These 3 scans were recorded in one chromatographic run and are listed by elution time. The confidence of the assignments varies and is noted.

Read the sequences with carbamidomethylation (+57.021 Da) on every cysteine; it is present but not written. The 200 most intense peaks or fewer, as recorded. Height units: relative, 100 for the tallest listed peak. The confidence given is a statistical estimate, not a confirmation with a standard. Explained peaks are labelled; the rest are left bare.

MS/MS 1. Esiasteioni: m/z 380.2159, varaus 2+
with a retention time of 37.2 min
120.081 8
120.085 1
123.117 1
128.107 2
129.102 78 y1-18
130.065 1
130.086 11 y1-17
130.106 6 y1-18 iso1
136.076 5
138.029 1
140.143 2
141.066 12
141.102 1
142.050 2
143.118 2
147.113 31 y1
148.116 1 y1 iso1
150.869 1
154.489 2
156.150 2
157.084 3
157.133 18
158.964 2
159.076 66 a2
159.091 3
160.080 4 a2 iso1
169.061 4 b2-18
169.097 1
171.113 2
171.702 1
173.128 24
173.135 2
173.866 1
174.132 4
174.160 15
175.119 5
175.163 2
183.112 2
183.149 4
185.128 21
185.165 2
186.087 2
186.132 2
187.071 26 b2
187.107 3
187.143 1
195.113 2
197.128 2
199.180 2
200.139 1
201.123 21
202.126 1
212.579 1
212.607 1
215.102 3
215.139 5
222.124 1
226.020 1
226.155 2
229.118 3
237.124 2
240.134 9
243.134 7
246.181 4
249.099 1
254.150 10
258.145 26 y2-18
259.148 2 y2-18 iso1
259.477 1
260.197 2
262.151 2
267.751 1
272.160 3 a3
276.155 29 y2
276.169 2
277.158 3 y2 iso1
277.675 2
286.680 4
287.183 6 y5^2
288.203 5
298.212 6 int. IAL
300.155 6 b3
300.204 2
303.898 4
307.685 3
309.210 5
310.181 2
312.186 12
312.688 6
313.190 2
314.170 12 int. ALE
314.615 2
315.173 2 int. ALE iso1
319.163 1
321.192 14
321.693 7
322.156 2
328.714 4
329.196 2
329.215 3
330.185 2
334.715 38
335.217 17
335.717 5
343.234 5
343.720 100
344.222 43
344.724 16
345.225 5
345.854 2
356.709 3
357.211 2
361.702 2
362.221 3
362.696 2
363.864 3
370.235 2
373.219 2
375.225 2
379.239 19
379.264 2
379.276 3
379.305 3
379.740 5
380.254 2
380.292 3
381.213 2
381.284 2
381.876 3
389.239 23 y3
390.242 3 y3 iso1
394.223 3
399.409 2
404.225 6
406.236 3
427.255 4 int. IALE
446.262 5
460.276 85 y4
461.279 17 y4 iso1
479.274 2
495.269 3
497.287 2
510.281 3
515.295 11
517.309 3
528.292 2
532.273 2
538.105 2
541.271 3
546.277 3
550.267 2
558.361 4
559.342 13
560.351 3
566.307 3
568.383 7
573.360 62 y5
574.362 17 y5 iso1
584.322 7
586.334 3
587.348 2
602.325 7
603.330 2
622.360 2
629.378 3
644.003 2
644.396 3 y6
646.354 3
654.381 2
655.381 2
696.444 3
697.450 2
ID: DAIALEK
Match probability: 0.90

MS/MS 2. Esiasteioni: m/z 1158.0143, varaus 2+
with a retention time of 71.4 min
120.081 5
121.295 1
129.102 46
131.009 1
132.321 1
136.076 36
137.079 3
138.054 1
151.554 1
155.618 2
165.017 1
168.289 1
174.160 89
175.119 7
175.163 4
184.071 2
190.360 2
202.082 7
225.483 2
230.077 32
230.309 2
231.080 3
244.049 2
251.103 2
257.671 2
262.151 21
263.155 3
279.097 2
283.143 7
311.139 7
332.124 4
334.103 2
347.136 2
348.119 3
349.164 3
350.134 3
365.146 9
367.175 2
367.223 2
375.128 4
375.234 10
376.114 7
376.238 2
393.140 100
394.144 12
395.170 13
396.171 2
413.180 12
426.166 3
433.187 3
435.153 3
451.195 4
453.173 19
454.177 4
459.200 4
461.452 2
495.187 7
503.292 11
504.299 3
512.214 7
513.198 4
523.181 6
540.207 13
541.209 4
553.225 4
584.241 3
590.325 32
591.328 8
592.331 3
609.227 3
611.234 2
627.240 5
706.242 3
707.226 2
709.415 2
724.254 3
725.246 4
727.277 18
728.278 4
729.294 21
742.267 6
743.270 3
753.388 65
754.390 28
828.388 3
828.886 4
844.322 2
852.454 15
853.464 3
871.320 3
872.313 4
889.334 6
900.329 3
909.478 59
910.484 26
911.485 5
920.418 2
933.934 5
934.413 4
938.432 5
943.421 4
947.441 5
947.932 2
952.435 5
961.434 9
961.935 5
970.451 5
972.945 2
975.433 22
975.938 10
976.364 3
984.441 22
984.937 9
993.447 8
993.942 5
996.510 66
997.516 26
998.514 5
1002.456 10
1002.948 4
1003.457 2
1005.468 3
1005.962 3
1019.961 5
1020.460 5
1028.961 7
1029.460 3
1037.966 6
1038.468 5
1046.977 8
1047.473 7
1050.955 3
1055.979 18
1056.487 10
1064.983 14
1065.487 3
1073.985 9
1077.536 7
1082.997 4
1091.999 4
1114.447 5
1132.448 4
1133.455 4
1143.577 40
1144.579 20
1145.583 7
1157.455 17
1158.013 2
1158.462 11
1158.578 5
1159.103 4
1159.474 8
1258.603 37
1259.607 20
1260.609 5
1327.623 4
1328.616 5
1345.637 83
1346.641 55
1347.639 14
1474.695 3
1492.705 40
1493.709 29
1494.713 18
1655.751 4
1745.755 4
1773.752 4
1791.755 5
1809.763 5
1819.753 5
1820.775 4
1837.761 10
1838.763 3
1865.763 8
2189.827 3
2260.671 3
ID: unknown

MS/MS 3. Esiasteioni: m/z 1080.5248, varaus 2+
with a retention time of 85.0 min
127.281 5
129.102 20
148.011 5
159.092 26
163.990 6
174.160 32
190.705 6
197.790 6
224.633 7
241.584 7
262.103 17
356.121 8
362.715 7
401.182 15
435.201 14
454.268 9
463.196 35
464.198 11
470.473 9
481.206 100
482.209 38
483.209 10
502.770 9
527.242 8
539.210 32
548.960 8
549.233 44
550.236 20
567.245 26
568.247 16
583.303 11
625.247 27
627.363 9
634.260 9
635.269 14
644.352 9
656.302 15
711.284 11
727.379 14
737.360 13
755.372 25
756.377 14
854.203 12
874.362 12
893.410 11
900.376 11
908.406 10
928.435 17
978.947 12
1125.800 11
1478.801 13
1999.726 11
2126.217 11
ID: unknown

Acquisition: Protein digestion was performed with trypsin. Tandem mass spectra were obtained on Q Exactive HF.